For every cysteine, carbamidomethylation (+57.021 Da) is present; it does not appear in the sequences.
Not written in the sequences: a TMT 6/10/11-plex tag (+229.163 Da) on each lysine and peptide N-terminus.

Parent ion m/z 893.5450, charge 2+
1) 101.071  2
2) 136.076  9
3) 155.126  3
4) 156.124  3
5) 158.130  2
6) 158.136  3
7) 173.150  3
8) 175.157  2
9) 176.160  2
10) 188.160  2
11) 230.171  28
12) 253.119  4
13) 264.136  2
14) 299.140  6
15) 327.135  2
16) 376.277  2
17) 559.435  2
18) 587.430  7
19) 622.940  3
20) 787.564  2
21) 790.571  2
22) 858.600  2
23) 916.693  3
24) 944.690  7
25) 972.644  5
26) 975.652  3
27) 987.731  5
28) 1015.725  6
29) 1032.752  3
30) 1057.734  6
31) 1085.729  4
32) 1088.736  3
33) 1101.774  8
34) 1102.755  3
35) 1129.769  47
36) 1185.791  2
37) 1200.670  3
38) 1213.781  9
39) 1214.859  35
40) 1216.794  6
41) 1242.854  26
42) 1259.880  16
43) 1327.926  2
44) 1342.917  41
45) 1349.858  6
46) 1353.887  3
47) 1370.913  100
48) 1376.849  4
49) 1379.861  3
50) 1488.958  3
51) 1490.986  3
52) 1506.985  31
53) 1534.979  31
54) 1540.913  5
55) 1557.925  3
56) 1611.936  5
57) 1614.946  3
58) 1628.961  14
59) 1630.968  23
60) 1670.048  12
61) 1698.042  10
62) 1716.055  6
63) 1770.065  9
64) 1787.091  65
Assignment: KKANLQYYA - almost certain, 99%
PTMs: only the fixed ones
Chemical formula: C75[13C]12H139N16[15N]3O20
Intensity explained: 49%
Backbone bonds with an ion: 7 of 8
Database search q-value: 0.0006
Protein match: 26S proteasome regulatory subunit 6A (PSMC3, P17980)
Taxon: Homo sapiens
Ion assignments: {"253.119": "y2", "587.430": "b1", "944.690": "b2", "1015.725": "b3", "1129.769": "b4", "1242.854": "b5", "1370.913": "b6", "1353.887": "b6-NH3", "559.435": "a1", "916.693": "a2", "987.731": "a3", "1101.774": "a4", "1214.859": "a5", "1342.917": "a6", "101.071": "immonium Q", "136.076": "immonium Y", "230.171": "cleaved tag"}

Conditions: The biological source of the sample is Homo sapiens. Recorded for this sample: strain: iPSC line with NKX2-1 GFP and SFTPC tdTomato reporters; material: iPSC-derived alveolar epithelial type 2 cells; genotype: doxycycline-inducible KRAS G12D in AAVS1; extract: whole proteome; tmt mix: doxycycline vs vehicle. Proteolysis was carried out with trypsin. Spectra were acquired on Q Exactive HF-X. These are deconvoluted peaks, so an ion of higher charge, the precursor included, can appear at its 1+ m/z.